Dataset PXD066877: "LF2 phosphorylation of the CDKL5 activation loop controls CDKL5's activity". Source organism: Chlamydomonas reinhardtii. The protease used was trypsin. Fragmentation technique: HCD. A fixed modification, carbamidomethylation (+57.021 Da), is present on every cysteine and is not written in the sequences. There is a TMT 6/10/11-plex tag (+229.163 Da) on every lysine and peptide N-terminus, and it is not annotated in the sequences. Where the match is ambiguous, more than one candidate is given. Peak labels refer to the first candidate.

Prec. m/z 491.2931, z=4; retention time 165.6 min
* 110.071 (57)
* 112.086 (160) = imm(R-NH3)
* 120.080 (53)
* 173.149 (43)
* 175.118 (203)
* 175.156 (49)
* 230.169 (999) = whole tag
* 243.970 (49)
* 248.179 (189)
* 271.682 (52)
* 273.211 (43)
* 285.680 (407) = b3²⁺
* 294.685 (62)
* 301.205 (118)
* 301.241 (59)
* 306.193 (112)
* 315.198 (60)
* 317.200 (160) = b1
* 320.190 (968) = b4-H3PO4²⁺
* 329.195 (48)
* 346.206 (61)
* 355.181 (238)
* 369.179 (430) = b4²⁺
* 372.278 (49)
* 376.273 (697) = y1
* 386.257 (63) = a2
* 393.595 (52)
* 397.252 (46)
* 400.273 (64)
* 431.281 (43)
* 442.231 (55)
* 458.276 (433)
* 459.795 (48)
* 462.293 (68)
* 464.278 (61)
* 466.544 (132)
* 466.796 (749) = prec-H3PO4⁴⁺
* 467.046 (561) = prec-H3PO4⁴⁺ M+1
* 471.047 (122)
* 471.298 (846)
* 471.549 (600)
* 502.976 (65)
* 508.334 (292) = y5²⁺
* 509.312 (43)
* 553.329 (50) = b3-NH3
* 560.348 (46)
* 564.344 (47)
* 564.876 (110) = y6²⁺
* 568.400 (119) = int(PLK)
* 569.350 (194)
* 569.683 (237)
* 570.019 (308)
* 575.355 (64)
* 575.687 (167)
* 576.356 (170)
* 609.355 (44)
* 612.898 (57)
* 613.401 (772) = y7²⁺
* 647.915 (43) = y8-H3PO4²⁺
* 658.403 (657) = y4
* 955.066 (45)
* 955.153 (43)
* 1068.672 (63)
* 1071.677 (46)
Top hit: SPRS(+79.97)PLKPGQK - confident
Modifications: phosphorylation on S4
Monoisotopic mass: 1961.1432 Da
Error: +0.1 ppm
Intensity explained: 56%
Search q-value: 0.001
From protein: Uncharacterized protein (CHLRE_12g511300v5, A0A2K3D2J5)
Observed mass: 1961.143 Da
Stretches of unproven order: P2-R3, P8-Q10